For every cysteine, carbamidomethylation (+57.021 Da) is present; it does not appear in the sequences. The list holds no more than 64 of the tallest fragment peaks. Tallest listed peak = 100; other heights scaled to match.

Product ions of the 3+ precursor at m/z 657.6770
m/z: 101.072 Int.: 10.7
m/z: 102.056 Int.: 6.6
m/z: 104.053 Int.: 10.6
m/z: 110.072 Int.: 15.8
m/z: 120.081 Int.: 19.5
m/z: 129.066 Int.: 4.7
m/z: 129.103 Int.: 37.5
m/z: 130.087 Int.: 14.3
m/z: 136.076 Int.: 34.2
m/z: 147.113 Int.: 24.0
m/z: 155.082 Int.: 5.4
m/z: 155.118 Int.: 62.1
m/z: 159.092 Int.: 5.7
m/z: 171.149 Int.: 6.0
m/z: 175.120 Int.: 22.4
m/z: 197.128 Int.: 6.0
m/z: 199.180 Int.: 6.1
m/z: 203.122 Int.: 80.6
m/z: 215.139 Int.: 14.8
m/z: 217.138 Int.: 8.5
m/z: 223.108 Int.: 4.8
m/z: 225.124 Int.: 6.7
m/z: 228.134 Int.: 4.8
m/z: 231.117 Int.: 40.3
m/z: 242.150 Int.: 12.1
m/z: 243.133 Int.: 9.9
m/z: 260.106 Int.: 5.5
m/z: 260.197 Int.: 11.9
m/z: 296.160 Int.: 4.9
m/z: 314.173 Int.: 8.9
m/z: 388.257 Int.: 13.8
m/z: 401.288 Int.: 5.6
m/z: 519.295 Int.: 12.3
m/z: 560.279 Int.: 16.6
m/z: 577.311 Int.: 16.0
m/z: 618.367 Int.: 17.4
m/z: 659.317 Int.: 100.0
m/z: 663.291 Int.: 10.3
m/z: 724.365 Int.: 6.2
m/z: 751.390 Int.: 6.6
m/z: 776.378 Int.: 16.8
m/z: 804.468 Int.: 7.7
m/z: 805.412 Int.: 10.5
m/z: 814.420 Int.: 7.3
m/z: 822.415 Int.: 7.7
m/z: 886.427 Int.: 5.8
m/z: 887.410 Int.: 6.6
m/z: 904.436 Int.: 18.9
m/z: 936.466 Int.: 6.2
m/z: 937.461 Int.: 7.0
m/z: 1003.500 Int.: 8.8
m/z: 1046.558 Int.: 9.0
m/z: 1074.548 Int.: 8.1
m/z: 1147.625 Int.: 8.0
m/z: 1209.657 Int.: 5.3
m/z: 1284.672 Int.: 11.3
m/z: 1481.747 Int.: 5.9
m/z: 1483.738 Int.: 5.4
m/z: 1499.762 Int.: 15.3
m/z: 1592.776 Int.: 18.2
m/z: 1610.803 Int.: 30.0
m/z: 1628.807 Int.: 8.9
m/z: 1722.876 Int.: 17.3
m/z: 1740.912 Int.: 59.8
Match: VMLQTNHTNQSVVMGAIK
Confidence: 99%
Mods: none | Formula: C83H143N25O26S2 | Explained intensity: 51% | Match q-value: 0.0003 | Protein match: AP complex subunit beta (Tb10.6k15.2500, Q38AG0) | Location: 260-277
Identified fragments: Q immonium = 101.07 | M immonium = 104.05 | H immonium = 110.07 | GA internal = 129.07 | y1-H2O = 129.10 | y1-NH3 = 130.09 | y1 = 147.11 | a2 = 203.12 | b2 = 231.12 | LQ internal = 242.15 | MGA internal = 260.11 | y2 = 260.20 | y4 = 388.26 | y5 = 519.30 | y6 = 618.37 | y8 = 804.47 | y15-H2O(2+) = 805.41 | y15(2+) = 814.42 | b17-NH3(2+) = 904.44 | y17(2+) = 936.47 | y10 = 1046.56 | y11 = 1147.63 | y12 = 1284.67 | y14-H2O = 1481.75 | y14 = 1499.76 | y15-NH3 = 1610.80 | y16-H2O = 1722.88 | y16 = 1740.91

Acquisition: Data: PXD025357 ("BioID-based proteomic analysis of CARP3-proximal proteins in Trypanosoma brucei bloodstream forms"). Species of origin: Trypanosoma brucei. Recorded for this sample: material: cells; time: bloodstream form. Protease used: trypsin. MS used: Q Exactive. Fragments with a clear isotope pattern were recalculated as singly charged ions.